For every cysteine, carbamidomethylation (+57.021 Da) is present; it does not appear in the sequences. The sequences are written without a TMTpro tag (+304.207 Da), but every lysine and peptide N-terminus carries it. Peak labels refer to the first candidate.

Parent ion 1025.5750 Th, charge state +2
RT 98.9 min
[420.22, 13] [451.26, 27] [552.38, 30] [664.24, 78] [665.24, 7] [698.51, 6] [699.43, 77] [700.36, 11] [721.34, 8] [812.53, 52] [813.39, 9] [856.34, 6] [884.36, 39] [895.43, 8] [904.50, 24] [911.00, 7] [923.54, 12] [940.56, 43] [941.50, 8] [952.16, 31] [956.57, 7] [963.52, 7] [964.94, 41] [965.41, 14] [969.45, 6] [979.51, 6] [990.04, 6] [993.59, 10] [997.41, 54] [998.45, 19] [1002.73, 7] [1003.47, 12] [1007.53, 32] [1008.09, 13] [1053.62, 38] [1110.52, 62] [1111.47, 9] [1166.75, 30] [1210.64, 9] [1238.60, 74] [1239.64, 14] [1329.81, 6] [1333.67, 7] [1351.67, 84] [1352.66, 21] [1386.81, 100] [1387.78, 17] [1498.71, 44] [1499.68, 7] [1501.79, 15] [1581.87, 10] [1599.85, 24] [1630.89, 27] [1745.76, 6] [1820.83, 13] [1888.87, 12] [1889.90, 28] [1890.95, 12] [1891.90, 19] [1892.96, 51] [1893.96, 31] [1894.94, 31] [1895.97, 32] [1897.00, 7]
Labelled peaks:
1386.81,y9
1351.67,b9
664.24,b3
699.43,y3
1238.60,b8
1110.52,b7
997.41,b6
812.53,y4
1498.71,b10
940.56,y5
884.36,b5
1053.62,y6
552.38,y2
1166.75,y7
1630.89,y11
451.26,y1
1599.85,b11
1352.66,b9 M+1
998.45,b6 M+1
1387.78,y9 M+1
1501.79,y10
1239.64,b8 M+1
420.22,b1
923.54,y5-NH3
700.36,y3 M+1
1581.87,b11-H2O
813.39,y4 M+1
1210.64,a8
1111.47,b7 M+1
941.50,y5 M+1
721.34,b4
665.24,b3 M+1
1499.68,b10 M+1
1333.67,b9-H2O
979.51,b6-H2O
856.34,a5
1329.81,y8
969.45,a6
Putative IDs:
#1 DEDGYLLQIFTK [99%]
PTMs: only the fixed ones
Calculated monoisotopic mass: 2049.1280 Da
Explained intensity: 70%
Bonds covered: 11 of 11
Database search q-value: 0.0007
Measured neutral mass: 2049.135 Da
Stretches of unproven order: none

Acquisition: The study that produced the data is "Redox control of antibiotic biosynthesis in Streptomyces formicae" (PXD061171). Sample organism: Streptomyces formicae. Digestion was done with trypsin. The mass spectrometer used was Orbitrap Eclipse, with CID as the fragmentation method. The fragment scans are low resolution (about ±0.5 m/z).